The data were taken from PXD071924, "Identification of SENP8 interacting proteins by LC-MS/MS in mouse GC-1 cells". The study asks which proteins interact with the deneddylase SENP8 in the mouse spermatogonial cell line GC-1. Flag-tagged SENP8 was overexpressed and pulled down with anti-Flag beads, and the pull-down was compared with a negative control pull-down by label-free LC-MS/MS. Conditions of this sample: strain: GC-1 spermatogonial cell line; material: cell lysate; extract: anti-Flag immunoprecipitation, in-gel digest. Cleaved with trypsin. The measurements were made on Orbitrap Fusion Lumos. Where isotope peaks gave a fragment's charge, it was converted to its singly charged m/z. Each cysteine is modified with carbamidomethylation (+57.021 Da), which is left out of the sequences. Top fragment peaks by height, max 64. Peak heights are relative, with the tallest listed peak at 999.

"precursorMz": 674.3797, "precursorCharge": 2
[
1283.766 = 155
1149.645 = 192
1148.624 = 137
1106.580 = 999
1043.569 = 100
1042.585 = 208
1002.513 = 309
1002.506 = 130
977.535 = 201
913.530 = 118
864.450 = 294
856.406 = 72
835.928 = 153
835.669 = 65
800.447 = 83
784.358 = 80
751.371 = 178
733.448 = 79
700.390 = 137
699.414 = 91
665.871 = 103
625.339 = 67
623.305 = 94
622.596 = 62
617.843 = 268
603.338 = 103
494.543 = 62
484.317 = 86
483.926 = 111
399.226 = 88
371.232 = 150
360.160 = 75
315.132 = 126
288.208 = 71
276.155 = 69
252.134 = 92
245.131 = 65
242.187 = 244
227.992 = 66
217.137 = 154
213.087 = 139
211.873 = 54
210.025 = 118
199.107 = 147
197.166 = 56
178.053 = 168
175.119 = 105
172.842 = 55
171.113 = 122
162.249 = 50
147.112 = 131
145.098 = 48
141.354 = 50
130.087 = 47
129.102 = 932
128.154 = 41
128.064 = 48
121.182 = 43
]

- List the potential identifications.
  IKELLQM[Oxidation]SLEK
Confidence: confident, 99%

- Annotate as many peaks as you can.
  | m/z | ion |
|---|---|
| 129.102 | y1-H2O |
| 130.087 | y1-NH3 |
| 147.112 | y1 |
| 242.187 | b2 |
| 276.155 | y2 |
| 371.232 | b3 |
| 484.317 | b4 |
| 617.843 | y10 2+ |
| 623.305 | y5 |
| 665.871 | prec-NH3 2+ |
| 751.371 | y6 |
| 800.447 | y7-CH4SO |
| 864.450 | y7 |
| 977.535 | y8 |
| 1042.585 | y9-CH4SO |
| 1106.580 | y9 |

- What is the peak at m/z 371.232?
  Identity of m/z 371.232: b3 - the first 3 residues (IKE), charge 1+.